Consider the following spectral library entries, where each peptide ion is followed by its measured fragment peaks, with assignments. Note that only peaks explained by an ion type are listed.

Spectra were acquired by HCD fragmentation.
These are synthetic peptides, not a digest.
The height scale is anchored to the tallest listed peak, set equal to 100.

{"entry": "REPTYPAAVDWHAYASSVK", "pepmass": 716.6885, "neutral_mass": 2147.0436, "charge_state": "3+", "mz_array": [110.071, 129.102, 130.087, 136.076, 147.113, 159.092, 246.181, 286.148, 324.146, 372.688, 408.205, 420.244, 431.724, 443.724, 454.228, 484.252, 491.282, 516.253, 524.764, 582.279, 631.812, 647.314, 654.345, 667.323, 710.685, 711.018, 712.341, 725.383, 747.859, 751.377, 815.405, 829.394, 862.440, 864.908, 865.413, 899.421, 908.432, 942.938, 951.940, 985.509, 992.469, 1048.516, 1100.538, 1163.550, 1262.612, 1286.616], "intensity_array": [22, 23, 14, 10, 30, 29, 8, 7, 10, 17, 13, 9, 47, 20, 10, 8, 11, 11, 66, 17, 14, 50, 34, 8, 31, 55, 36, 77, 30, 16, 27, 19, 43, 16, 20, 10, 12, 27, 8, 11, 16, 15, 100, 28, 6, 23], "ann": ["immonium H", "y1-H2O", "y1-NH3", "immonium Y", "y1", "immonium W", "y2", "b2", "internal WH", "b6++", "b7++", "y4", "y8++", "b8++", "internal PAAVD", "b4", "y5", "y9-NH3++", "y9++", "y10++", "y11++", "b5", "y6", "y12++", "prec-H2O+++", "prec-NH3+++", "b12++", "y7", "b13++", "y14++", "b7", "b14++", "y8", "b15++", "b15++ iso1", "b16-H2O++", "b16++", "b17-H2O++", "b17++", "b9", "b18-H2O++", "y9", "b10", "y10", "y11", "b11"]}
Match confidence: near certain

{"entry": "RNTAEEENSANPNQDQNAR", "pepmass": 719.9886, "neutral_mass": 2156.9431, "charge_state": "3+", "mz_array": [175.119, 184.072, 184.108, 202.082, 212.103, 226.082, 241.082, 244.092, 246.156, 259.092, 340.163, 343.173, 360.198, 372.198, 415.242, 443.236, 455.189, 463.209, 470.248, 471.231, 471.723, 488.258, 507.218, 516.223, 544.285, 572.279, 603.285, 657.292, 673.326, 683.313, 684.300, 701.322, 714.318, 731.344, 802.370, 812.353, 828.360, 830.365, 845.386, 916.414, 925.414, 927.387, 942.439, 944.413, 1003.444, 1013.430, 1031.438, 1039.450, 1056.482, 1074.480, 1102.479, 1127.518, 1188.524, 1199.496, 1216.520], "intensity_array": [17, 8, 5, 7, 18, 9, 8, 5, 10, 6, 6, 5, 13, 7, 6, 23, 8, 8, 5, 11, 21, 50, 19, 11, 10, 44, 26, 5, 12, 5, 5, 51, 13, 35, 16, 7, 17, 52, 38, 6, 15, 6, 100, 25, 12, 18, 13, 8, 26, 19, 14, 5, 12, 7, 22], "ann": ["y1", "internal NS-H2O", "internal NP-CO", "internal NS", "internal NP", "internal EN-H2O", "internal EE-H2O", "internal EN", "y2", "internal EE", "internal PNQ", "y3-NH3", "y3", "b3", "a4", "b4", "internal PNQD", "y8-NH3++", "y4-H2O", "y4-NH3", "y8++", "y4", "b9-H2O++", "b9++", "a5", "b5", "y5", "b12++", "a6", "b6-H2O", "b6-NH3", "b6", "b13++", "y6", "a7", "b7-H2O", "y7-NH3", "b7", "y7", "a8", "y8-NH3", "b8-NH3", "y8", "b8", "a9", "b9-H2O", "b9", "y9-NH3", "y9", "a10", "b10", "y10", "a11", "b11-NH3", "b11"]}
Match confidence: near certain

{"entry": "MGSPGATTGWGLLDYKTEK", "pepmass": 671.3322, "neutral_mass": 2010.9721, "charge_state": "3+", "mz_array": [129.102, 136.076, 147.112, 159.092, 189.070, 226.118, 276.101, 377.204, 448.741, 505.293, 579.633, 608.645, 655.346, 665.336, 668.362, 756.391, 783.391, 791.902, 820.422, 859.940, 868.947, 896.471, 912.456, 932.467, 940.979, 1066.580, 1252.670], "intensity_array": [32, 16, 13, 11, 17, 7, 26, 7, 9, 7, 74, 12, 8, 13, 17, 22, 25, 13, 41, 8, 100, 23, 12, 7, 25, 18, 11], "ann": ["y1-H2O", "immonium Y", "y1", "immonium W", "b2", "internal PGA", "b3", "y3", "y7++", "y4", "y16+++", "y17+++", "y11++", "prec-H2O+++", "y5", "y13++", "y6", "y14++", "y15++", "y16-H2O++", "y16++", "y7", "y17++", "y18-NH3++", "y18++", "y9", "y10"]}
Match confidence: near certain

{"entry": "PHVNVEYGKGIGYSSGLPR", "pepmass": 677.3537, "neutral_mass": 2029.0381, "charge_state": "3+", "mz_array": [110.071, 136.076, 175.119, 186.123, 207.127, 209.139, 214.119, 235.119, 237.135, 255.145, 272.172, 313.188, 334.188, 343.164, 349.188, 448.231, 529.310, 541.271, 547.300, 567.817, 596.324, 616.342, 645.003, 742.376, 779.405, 791.916, 792.413, 836.426, 839.408, 848.935, 896.431, 898.471, 949.513, 1006.530, 1134.631, 1191.645, 1354.715, 1483.758], "intensity_array": [25, 47, 10, 26, 12, 10, 19, 100, 10, 15, 14, 6, 15, 9, 6, 9, 13, 12, 11, 12, 6, 35, 15, 12, 20, 8, 9, 95, 11, 21, 8, 26, 18, 67, 7, 18, 9, 6], "ann": ["immonium H", "immonium Y", "y1", "internal GK", "a2", "internal HV-CO", "internal VN", "b2", "internal HV", "y2-NH3", "y2", "internal VNV", "b3", "internal NVE", "internal YGK", "b4", "y5", "b10++", "b5", "y11++", "y12++", "y6", "y18+++", "y14++", "y7", "y15++", "y15++ iso1", "y8", "b7", "y16++", "b8", "y17++", "y9", "y10", "y11", "y12", "y13", "y14"]}
Match confidence: near certain

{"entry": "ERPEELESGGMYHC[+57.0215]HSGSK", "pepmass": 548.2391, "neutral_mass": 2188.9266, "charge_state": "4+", "mz_array": [102.055, 110.072, 129.102, 130.086, 133.043, 136.075, 147.113, 406.679, 488.214, 512.253, 610.749, 613.300, 623.283, 641.288, 654.264, 675.295, 709.790, 710.277, 718.791, 736.368, 754.378, 812.356, 883.418], "intensity_array": [17, 51, 100, 21, 14, 27, 38, 10, 12, 18, 20, 14, 25, 76, 36, 15, 23, 10, 12, 12, 18, 16, 12], "ann": ["a1", "immonium H", "y1-H2O", "y1-NH3", "immonium C(cam)", "immonium Y", "y1", "y7++", "y8++", "b4", "y11++", "a5", "b5-H2O", "b5", "y12++", "y6", "y13-H2O++", "y13-NH3++", "y13++", "b6-H2O", "b6", "y7", "b7"]}
Match confidence: near certain